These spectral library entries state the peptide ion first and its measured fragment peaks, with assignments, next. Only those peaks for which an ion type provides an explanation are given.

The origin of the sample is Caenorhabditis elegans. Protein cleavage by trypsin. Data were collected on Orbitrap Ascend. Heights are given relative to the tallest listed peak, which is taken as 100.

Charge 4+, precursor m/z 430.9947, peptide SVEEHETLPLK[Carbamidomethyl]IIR
159.113/100 = a(2)
512.291/32 = y(12)(3+)
398.774/32 = y(6)(2+)
796.540/28 = y(6)
586.404/26 = y(4)
401.287/25 = y(3)
426.263/15 = y(10)(3+)
175.119/13 = y(1)
699.487/11 = y(5)
545.315/10 = y(13)(3+)
110.071/9 = imm H
288.203/8 = y(2)
187.108/8 = b(2)
169.097/6 = b(2)-H2O
638.891/6 = y(10)(2+)
267.108/5 = internal EH
378.140/5 = internal EEH-H2O
293.705/5 = y(4)(2+)
396.153/4 = internal EEH
231.098/4 = internal ET
426.743/4 = prec-NH3(4+)
570.362/4 = y(9)(2+)
1010.677/3 = y(8)
561.357/3 = y(9)-H2O(2+)
525.196/3 = internal EEHE
Assignment confidence: probable